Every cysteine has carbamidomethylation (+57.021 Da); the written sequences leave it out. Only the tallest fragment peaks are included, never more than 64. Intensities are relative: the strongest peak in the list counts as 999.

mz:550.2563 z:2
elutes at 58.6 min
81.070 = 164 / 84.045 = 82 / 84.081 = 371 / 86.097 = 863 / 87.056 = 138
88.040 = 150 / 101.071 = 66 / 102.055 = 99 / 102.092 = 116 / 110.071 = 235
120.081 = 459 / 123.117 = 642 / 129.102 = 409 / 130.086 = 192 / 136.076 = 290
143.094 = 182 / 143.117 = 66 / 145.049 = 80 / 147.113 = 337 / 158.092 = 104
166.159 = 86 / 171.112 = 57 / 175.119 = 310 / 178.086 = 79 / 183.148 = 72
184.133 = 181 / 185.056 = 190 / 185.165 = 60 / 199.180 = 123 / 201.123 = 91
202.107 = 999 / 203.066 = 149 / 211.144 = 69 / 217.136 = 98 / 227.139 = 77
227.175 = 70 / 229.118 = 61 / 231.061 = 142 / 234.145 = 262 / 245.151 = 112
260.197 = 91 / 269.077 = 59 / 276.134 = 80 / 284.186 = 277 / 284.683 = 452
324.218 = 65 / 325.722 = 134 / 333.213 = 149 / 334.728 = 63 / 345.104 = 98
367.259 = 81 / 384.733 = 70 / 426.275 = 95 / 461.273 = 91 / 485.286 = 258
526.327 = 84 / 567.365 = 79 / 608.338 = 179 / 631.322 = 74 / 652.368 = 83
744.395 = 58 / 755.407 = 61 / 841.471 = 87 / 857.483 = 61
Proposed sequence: DDNFFQVSK (very strong, 99%)
Chemical formula: C49H70N12O17
Precursor mass error: -0.1 ppm
Bond coverage: 7 of 8
Protein: Riboflavin kinase (Rfk, Q8CFV9)
Residues: 140-148
Order not fixed by the main ion series: none
Peak identities: {"immonium Q-NH3": 84.045, "immonium K-NH3": 84.081, "immonium N": 87.056, "a1": 88.040, "immonium Q": 101.071, "immonium F": 120.081, "y1-H2O": 129.102, "y1-NH3": 130.086, "y1": 147.113, "a2": 203.066, "b2": 231.061, "y2": 234.145, "y3": 333.213, "b3": 345.104, "y4": 461.273, "y5": 608.338, "y6": 755.407}

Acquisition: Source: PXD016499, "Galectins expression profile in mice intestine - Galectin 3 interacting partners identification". Species: Mus musculus. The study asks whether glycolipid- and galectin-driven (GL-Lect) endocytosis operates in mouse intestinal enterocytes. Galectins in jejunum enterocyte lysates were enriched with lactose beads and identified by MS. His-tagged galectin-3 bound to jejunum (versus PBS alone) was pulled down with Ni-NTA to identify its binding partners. Recorded for this sample: strain: C57BL/6; material: jejunum enterocytes. Digestion was done with trypsin. Note that fragmentation was by HCD.